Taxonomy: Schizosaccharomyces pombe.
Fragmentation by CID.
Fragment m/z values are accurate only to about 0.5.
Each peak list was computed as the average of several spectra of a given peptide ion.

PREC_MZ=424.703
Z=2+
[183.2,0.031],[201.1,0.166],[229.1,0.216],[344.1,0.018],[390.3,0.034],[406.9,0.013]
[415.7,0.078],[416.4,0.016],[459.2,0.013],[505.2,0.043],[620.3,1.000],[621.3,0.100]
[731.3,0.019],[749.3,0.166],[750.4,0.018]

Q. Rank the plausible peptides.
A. VEDDGSVK (99%)

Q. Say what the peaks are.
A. y4 (390.3) | y5 (505.2) | y6 (620.3) | y7 (749.3) | b2 (229.1) | b3 (344.1) | b4 (459.2) | y7-H2O (731.3) | a2 (201.1) | parent-H2O^2 (415.7) | y6+i (621.3) | y7+i (750.4)

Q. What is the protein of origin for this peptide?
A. Ubiquitin-ribosomal protein eS31A fusion protein (ubi3, P0C016), residues 108 to 115; it is shared, with other genes numbering 1.

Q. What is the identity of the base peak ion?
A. The signal at m/z 620.3 is annotated y6: the last 6 residues (DDGSVK), charge 1+.